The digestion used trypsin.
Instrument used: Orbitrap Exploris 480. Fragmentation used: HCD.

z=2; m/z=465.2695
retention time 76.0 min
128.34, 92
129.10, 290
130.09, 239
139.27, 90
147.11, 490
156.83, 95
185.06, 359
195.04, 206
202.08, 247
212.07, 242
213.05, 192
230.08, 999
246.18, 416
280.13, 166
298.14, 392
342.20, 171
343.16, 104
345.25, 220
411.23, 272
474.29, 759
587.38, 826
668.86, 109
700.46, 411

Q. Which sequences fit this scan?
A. DNLLEVVK (prob. 99%)

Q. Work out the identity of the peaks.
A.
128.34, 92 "n/a"
129.10, 290 "y1-H2O"
130.09, 239 "y1-NH3"
139.27, 90 "n/a"
147.11, 490 "y1"
156.83, 95 "n/a"
185.06, 359 "n/a"
195.04, 206 "n/a"
202.08, 247 "a2"
212.07, 242 "b2-H2O"
213.05, 192 "b2-NH3"
230.08, 999 "b2"
246.18, 416 "y2"
280.13, 166 "n/a"
298.14, 392 "n/a"
342.20, 171 "LEV internal"
343.16, 104 "b3"
345.25, 220 "y3"
411.23, 272 "n/a"
474.29, 759 "y4"
587.38, 826 "y5"
668.86, 109 "n/a"
700.46, 411 "y6"

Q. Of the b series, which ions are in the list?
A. b2 and b3.

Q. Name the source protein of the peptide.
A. (S)-3-amino-2-methylpropionate transaminase (RvY_12800-1, A0A1D1VKR1, Ramazzottius varieornatus), residues 408 to 415 (other genes whose proteins hold it: 1).

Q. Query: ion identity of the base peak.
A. The peak at m/z 230.08 comes from b2, that is, the first 2 residues (DN), charge 1+.

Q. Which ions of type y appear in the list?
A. y1, y2, y3, y4, y5 and y6.